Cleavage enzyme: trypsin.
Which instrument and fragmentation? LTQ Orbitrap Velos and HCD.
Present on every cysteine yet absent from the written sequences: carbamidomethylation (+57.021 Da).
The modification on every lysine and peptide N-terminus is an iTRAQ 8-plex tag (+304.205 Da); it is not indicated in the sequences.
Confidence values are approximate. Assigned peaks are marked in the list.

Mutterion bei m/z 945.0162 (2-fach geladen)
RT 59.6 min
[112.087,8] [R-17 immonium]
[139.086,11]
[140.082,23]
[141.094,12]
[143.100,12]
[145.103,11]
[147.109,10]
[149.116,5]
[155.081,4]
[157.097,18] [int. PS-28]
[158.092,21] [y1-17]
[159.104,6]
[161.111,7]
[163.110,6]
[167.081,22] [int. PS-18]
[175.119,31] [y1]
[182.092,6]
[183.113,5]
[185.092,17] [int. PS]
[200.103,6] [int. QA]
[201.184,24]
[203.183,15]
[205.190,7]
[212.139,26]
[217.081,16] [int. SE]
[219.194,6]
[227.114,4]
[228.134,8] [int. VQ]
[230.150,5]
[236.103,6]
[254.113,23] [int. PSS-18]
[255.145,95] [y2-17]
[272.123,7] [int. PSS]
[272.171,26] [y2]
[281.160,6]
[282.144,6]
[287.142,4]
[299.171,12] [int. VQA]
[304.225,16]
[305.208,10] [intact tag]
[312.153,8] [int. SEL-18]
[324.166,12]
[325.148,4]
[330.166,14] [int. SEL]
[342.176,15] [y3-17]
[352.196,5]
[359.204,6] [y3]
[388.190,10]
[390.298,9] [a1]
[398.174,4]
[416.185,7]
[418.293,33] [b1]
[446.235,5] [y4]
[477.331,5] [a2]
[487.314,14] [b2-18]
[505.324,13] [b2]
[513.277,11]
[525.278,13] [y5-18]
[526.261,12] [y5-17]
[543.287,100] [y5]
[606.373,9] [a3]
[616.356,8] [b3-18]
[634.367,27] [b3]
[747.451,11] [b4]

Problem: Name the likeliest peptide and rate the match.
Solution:
- LSELVQAVSDPSSPR (prob. 99%)

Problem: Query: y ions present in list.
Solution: y1, y2, y3, y4 and y5.

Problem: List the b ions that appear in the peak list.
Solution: b1, b2, b3 and b4.